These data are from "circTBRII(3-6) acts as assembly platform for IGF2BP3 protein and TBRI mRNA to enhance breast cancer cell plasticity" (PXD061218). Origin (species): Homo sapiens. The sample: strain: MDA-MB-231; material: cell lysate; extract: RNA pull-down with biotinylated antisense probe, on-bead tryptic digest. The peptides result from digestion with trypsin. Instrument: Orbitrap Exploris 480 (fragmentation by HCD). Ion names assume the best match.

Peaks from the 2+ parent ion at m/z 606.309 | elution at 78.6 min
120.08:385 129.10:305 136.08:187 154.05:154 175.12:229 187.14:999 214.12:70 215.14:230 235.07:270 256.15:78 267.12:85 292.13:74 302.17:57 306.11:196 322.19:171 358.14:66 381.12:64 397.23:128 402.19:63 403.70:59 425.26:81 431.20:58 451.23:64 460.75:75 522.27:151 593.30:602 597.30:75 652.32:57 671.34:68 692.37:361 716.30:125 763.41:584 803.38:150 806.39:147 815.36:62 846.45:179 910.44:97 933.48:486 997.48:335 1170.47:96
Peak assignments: 120.08 [imm(F)], 175.12 [y1], 187.14 [a2], 215.14 [b2], 235.07 [int(SM(ox))], 302.17 [b3], 306.11 [int(SM(ox)A)], 322.19 [y2], 431.20 [b4-H2O], 451.23 [y3], 522.27 [y4], 593.30 [y5], 597.30 [prec-H2O++], 692.37 [y6], 763.41 [y7], 846.45 [y8-CH4SO], 910.44 [y8], 933.48 [y9-CH4SO], 997.48 [y9]
Assignment: TLSM(ox)AVAAEFR
How sure: 0.99
Monoisotopic mass: 1210.6016 Da | From protein: Transcriptional regulator protein Pur-beta (PURB, Q96QR8) | Precursor neutral mass: 1210.603 Da | Cleavage: one end was not made by the enzyme | Stretches of unproven order: T1-L2